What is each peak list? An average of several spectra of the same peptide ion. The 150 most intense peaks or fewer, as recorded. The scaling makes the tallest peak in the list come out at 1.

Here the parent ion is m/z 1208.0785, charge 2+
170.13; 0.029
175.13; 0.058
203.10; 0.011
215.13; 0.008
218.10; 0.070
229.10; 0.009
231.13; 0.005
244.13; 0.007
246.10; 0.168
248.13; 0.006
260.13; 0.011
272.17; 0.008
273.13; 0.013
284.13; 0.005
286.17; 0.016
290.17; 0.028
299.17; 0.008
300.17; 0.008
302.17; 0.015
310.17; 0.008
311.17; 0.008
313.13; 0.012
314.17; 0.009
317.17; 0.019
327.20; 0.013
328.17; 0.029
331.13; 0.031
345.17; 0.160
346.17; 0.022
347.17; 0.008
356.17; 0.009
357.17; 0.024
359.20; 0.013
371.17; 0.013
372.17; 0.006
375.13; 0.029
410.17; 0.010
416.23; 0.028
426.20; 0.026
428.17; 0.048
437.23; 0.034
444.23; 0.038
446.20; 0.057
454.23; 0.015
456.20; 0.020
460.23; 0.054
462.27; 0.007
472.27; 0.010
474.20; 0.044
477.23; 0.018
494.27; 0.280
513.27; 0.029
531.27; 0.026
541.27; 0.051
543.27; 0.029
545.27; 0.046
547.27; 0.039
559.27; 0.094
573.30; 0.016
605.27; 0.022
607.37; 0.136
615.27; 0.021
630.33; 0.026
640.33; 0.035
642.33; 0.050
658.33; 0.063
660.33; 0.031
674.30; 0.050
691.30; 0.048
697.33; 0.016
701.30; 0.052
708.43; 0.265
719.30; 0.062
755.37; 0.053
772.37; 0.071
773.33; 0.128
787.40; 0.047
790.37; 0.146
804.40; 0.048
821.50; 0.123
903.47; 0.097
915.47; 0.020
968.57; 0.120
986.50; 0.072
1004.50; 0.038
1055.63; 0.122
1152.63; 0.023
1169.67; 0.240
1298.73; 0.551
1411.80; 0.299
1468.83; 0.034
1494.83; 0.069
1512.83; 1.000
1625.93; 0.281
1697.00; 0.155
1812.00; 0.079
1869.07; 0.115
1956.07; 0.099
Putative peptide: NMVDSGDAITIENSFLTLGFDR
Chance of being right: 0.99
Other contenders: n/a
Chemical formula: C104H163N27O37S
Intensity explained: 78%
From protein: Alpha-mannosidase 2 (Man2a1, P28494)
Protein positions: 751-772
Species: Rattus norvegicus
Order not fixed by the main ion series: N1-M2
Peak annotations: 175.13 is y1 | 290.17 is y2 | 437.23 is y3 | 494.27 is y4 | 607.37 is y5 | 708.43 is y6 | 821.50 is y7 | 968.57 is y8 | 1055.63 is y9 | 1169.67 is y10 | 1298.73 is y11 | 1411.80 is y12 | 1512.83 is y13 | 1625.93 is y14 | 1697.00 is y15 | 1812.00 is y16 | 1869.07 is y17 | 1956.07 is y18 | 246.10 is b2 | 345.17 is b3 | 460.23 is b4 | 547.27 is b5 | 719.30 is b7 | 790.37 is b8 | 903.47 is b9 | 1004.50 is b10 | 1152.63 is y10-NH3 | 1494.83 is y13-H2O | 229.10 is b2-NH3 | 327.20 is b3-H2O | 328.17 is b3-NH3 | 701.30 is b7-H2O | 772.37 is b8-H2O | 773.33 is b8-NH3 | 986.50 is b10-H2O | 218.10 is a2 | 691.30 is a7

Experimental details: Sample: Rattus norvegicus. Spectra were acquired by CID fragmentation. The fragment scans are low resolution (about ±0.5 m/z).